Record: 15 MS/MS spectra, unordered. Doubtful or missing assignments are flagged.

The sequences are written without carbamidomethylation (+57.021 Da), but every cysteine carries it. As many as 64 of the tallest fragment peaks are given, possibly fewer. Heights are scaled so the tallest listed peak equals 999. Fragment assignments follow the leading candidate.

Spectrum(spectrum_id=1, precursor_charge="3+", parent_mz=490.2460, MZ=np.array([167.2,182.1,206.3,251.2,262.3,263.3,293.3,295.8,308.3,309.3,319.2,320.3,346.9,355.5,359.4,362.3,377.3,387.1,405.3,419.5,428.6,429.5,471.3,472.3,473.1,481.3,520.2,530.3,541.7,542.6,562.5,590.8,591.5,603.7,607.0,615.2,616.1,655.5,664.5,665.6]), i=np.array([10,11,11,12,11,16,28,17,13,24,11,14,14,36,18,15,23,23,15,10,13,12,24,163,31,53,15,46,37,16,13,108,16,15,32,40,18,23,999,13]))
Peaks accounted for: none made
Match: unidentified
Observed mass: 1467.716 Da

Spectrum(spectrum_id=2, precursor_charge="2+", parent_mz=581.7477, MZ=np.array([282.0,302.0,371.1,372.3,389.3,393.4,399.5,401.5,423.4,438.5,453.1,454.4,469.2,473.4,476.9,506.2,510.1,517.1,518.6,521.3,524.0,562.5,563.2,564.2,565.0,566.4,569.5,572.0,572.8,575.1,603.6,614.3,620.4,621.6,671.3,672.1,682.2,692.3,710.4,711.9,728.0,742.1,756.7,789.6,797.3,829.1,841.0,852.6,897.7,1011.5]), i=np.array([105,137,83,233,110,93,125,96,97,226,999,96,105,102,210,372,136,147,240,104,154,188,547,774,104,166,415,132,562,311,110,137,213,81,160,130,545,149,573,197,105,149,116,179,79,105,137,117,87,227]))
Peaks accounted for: 510.1 [y4]; 710.4 [y6 +LS]; 566.4 [b4]; 453.1 [b3 or y3]; 692.3 [b6-H2O or y6-H2O]; 572.8 [prec-H2O^2+]
Match: S[+79.9663]ERLSGYDR
Confidence: 0.20
Close rivals: SERLS[+79.9663]GYDR - 0.05
Too few site-determining ions to place the modification firmly.
Observed mass: 1161.481 Da

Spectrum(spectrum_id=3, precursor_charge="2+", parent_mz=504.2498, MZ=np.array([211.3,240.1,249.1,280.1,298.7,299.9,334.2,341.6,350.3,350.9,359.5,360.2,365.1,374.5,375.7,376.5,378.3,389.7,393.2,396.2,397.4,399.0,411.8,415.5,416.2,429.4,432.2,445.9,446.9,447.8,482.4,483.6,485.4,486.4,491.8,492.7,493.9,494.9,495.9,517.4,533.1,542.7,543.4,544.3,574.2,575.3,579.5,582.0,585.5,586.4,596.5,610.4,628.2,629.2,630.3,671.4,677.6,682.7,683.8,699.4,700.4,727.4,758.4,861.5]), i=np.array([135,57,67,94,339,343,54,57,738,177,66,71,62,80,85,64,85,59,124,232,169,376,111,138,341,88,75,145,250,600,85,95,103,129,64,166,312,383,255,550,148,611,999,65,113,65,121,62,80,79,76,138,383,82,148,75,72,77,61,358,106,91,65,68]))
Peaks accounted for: 416.2 [y4]; 517.4 [y5 +T]; 630.3 [y6 +I]; 447.8 [y8^2+ +PS[+79.9663]]; 211.3 [b2 +LP]; 378.3 [b3 +S[+79.9663]]; 699.4 [y7-H3PO4]; 280.1 [b3-H3PO4]; 360.2 [b3-H2O]; 393.2 [b4-H3PO4]; 574.2 [b5-H2O]; 350.3 [a3]; 399.0 [y8-H3PO4^2+ or y7^2+]; 494.9 [prec-H2O^2+]; 700.4 [y7-H3PO4 M+1]
Match: LPS[+79.9663]ITGPSR
Confidence: 0.95
Calculated mass: 1006.4849 Da; Cleavages seen: 5 of 8; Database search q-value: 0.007; Observed mass: 1006.485 Da

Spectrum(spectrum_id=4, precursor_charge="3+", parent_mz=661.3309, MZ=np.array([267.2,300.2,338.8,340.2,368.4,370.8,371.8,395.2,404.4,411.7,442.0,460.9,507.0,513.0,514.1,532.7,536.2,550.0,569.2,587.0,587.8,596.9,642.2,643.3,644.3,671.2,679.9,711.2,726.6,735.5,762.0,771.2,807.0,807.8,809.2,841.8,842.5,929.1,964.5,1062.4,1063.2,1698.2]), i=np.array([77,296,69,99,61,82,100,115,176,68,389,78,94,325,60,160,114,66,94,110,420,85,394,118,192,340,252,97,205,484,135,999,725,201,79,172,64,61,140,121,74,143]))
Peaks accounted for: none made
Match: no reliable match
Observed mass: 1980.971 Da

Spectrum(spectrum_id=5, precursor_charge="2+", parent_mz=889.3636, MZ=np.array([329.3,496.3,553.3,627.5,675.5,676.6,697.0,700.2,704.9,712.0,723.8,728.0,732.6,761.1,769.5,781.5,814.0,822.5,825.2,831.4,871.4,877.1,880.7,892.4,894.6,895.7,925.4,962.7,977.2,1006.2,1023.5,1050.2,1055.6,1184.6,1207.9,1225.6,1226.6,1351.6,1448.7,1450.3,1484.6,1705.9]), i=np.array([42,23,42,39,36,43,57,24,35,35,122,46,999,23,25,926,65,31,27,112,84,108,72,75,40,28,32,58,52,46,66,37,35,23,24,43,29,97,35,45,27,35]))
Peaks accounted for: none made
Match: unidentified
Observed mass: 1776.713 Da

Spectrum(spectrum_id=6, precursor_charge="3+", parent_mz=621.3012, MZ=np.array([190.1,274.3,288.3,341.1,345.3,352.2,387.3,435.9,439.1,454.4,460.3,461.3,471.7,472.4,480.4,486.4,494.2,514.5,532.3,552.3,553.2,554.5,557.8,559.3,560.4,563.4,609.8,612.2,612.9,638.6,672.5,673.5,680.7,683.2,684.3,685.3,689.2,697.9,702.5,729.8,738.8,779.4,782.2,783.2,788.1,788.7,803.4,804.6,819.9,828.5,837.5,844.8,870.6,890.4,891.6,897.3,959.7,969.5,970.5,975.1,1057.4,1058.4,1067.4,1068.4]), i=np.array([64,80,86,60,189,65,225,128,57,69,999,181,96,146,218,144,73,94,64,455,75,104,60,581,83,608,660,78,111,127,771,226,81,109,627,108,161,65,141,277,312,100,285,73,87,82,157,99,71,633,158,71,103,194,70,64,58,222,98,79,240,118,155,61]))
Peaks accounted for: none made
Match: not identified
Observed mass: 1860.882 Da

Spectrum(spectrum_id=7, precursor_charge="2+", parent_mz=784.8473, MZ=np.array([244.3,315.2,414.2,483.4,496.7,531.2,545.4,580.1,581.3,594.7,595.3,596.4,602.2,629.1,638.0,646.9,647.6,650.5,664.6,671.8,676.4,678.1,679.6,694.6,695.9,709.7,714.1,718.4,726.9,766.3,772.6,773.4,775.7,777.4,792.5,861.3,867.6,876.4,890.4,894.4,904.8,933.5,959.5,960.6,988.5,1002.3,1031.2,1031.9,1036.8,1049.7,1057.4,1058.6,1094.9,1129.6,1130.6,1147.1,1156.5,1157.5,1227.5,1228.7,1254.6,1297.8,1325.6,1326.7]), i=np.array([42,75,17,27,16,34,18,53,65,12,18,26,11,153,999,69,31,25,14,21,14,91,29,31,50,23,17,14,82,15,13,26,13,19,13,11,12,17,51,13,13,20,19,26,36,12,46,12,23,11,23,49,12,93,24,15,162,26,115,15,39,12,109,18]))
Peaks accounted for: none made
Match: not identified
Observed mass: 1567.680 Da

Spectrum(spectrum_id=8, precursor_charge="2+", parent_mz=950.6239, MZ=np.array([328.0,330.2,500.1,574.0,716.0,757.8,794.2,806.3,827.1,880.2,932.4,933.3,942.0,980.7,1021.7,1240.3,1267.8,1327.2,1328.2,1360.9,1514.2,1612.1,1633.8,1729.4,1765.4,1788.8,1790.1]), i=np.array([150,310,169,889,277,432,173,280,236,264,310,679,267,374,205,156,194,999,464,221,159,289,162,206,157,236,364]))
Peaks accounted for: none made
Match: not identified
Observed mass: 1899.233 Da

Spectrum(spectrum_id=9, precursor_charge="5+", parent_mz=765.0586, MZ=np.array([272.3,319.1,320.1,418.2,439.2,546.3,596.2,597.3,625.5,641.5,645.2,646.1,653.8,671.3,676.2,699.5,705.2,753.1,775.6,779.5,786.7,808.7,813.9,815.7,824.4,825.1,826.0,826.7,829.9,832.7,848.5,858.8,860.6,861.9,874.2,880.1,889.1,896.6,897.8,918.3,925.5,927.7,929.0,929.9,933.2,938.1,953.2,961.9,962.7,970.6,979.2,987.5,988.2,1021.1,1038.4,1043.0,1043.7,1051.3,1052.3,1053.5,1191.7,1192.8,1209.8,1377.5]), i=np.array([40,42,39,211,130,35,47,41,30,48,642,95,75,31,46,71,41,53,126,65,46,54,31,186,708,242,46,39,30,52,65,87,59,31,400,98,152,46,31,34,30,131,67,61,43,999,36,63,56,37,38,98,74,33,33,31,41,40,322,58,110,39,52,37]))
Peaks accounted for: none made
Match: unknown
Observed mass: 3820.257 Da

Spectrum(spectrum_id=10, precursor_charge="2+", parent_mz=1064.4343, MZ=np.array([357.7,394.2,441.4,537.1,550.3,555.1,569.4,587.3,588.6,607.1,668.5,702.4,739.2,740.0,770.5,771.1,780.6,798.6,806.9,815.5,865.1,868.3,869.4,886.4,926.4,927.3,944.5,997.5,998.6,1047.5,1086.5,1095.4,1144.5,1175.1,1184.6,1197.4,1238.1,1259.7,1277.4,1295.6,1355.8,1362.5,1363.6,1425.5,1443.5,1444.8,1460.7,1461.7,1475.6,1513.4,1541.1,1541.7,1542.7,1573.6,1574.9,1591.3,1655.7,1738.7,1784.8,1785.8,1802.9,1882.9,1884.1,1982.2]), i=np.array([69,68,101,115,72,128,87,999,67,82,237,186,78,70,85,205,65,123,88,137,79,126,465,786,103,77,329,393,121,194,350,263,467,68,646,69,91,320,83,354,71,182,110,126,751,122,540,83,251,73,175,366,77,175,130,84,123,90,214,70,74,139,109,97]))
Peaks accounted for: none made
Match: no confident match
Observed mass: 2126.854 Da

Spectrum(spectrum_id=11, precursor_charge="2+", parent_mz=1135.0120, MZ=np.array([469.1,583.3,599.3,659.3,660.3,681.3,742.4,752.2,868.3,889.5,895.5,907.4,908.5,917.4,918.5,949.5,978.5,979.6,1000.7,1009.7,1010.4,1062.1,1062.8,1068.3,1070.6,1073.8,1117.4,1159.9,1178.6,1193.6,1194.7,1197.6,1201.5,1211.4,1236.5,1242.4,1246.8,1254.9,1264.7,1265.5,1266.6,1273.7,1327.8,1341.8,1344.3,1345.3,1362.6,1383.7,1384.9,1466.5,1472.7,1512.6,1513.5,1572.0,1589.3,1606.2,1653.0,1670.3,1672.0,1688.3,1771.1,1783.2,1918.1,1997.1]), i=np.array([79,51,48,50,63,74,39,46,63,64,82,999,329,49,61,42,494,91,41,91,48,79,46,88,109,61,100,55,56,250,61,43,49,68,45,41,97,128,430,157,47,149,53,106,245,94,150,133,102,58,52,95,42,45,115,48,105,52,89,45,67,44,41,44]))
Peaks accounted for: none made
Match: unknown
Observed mass: 2268.009 Da

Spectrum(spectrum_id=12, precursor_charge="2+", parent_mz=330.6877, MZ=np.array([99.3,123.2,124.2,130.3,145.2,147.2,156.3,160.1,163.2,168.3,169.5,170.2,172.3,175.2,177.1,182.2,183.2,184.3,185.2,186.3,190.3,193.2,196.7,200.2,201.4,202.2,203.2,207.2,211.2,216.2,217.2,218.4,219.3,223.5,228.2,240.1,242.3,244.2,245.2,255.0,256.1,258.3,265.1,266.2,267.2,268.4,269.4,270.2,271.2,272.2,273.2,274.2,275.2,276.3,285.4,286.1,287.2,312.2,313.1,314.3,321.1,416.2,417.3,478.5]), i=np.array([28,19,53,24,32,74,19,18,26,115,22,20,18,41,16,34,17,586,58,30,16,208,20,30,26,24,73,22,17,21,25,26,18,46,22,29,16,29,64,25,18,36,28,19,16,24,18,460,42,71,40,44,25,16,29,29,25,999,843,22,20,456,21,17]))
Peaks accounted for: none made
Match: none found
Observed mass: 659.361 Da

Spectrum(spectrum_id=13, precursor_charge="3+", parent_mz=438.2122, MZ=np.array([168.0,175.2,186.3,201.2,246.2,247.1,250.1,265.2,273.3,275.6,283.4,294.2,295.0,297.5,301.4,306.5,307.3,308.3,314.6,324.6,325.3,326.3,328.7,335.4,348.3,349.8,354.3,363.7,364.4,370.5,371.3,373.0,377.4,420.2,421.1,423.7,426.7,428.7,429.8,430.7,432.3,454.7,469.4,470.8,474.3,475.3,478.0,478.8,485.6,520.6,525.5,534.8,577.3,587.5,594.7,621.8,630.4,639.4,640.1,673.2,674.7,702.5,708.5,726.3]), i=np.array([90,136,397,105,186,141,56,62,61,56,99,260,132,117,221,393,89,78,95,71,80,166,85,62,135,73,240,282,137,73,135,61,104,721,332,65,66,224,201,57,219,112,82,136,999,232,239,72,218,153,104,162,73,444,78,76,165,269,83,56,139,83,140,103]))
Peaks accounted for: 175.2 [y1 +R]; 246.2 [y2 +A]; 474.3 [y4 +DL]; 587.5 [y5 +L]; 294.2 [y5^2+]; 639.4 [b5]; 363.7 [b6^2+ +S]; 420.2 [b7^2+ +L]; 478.0 [b8^2+ +D]; 371.3 [b7-H3PO4^2+]; 525.5 [b9-H2O^2+]; 432.3 [prec-H2O^3+]; 475.3 [y4 M+1]
Match: SRS[+79.9663]DLSLDLAR
Confidence: 0.45
Close rivals: S[+79.9663]RSDLSLDLAR - 0.40
Too few site-determining ions to place the modification firmly.
Observed mass: 1311.615 Da

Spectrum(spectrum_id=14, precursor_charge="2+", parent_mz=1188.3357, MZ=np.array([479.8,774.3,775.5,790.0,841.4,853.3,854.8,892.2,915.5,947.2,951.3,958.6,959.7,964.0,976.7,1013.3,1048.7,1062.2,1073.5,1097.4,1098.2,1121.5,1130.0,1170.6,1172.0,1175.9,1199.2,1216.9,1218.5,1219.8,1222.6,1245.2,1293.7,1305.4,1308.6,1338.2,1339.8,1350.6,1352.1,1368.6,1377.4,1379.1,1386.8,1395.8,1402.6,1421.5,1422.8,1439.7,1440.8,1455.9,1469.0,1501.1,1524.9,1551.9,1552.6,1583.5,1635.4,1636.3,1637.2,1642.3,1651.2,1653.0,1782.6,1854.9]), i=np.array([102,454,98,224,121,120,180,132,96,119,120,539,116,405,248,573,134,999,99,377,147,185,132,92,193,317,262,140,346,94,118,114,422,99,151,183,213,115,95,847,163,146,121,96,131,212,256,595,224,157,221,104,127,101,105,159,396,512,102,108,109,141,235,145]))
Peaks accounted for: none made
Match: no peptide assigned
Observed mass: 2374.657 Da

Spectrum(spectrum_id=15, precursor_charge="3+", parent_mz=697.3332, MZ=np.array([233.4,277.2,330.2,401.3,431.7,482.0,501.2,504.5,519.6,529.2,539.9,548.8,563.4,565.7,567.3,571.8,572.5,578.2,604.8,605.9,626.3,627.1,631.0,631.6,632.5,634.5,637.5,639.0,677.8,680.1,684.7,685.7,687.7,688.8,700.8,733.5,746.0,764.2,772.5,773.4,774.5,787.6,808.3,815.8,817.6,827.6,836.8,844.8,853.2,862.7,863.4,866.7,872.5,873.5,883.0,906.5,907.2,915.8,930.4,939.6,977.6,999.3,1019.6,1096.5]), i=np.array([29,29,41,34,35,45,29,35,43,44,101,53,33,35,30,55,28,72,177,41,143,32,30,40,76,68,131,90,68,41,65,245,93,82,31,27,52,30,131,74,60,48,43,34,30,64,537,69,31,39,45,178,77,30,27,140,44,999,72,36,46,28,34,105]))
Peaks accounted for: none made
Match: unassigned
Observed mass: 2088.978 Da

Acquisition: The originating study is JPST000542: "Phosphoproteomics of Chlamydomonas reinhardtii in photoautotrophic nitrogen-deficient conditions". The study asks which phosphorylation events depend on the kinase TAR1 in Chlamydomonas reinhardtii under photoautotrophic nitrogen-deficient conditions with air containing 5% CO2. Wild type, the tar1-1 mutant and a third line (C1, probably a complemented line) were sampled at 0, 0.5 and 6 h, with four replicates each, for phosphoproteomics. Phosphopeptide-enriched digests of Chlamydomonas cells analysed by LC-MS/MS on an LTQ Orbitrap. Peptides were produced with trypsin as the protease. Acquisition was done on LTQ Orbitrap. Low-resolution MS/MS; allow 0.5 m/z on fragment masses.